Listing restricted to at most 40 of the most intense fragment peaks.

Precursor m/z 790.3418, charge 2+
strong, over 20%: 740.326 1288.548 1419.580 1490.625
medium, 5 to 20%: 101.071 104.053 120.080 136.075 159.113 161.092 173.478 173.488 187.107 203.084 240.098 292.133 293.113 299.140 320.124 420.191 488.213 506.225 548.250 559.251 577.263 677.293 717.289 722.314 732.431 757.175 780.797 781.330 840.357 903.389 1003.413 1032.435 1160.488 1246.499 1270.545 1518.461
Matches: {"SVFGDAYYEQQMAA": "confident"}
Modifications: none
Calculated monoisotopic mass: 1578.6661 Da
Intensity explained: 90%
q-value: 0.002
Source protein: CREB-regulated transcription coactivator 1 (CRTC1, Q6UUV9)
Protein positions: 482-495
Observed mass: 1578.669 Da
Ion assignments: 161.092 (y2), 292.133 (y3), 420.191 (y4), 548.250 (y5), 677.293 (y6), 840.357 (y7), 1003.413 (y8), 1246.499 (y11), 187.107 (b2), 506.225 (b5), 577.263 (b6), 740.326 (b7), 903.389 (b8), 1032.435 (b9), 1160.488 (b10), 1288.548 (b11), 1419.580 (b12), 1490.625 (b13), 488.213 (b5-18), 559.251 (b6-18), 722.314 (b7-18), 1270.545 (b11-18), 159.113 (a2), 781.330 (prec-18(2+)), 203.084 (internal-MA), 293.113 (internal-YE), 320.124 (internal-FGD), 101.071 (imm Q), 104.053 (imm M), 120.080 (imm F), 136.075 (imm Y)

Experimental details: The sample material stems from Homo sapiens. Sample details: run type: fraction series; strain: SK-N-MC expressing HLA-A*02:01; material: cells; health: Ewing sarcoma; treatment: untreated; extract: HLA class I peptides (bb7.2 immunoprecipitation); fraction: 2. These are peptides measured without any protease digest. What were the spectra measured on? Orbitrap Fusion.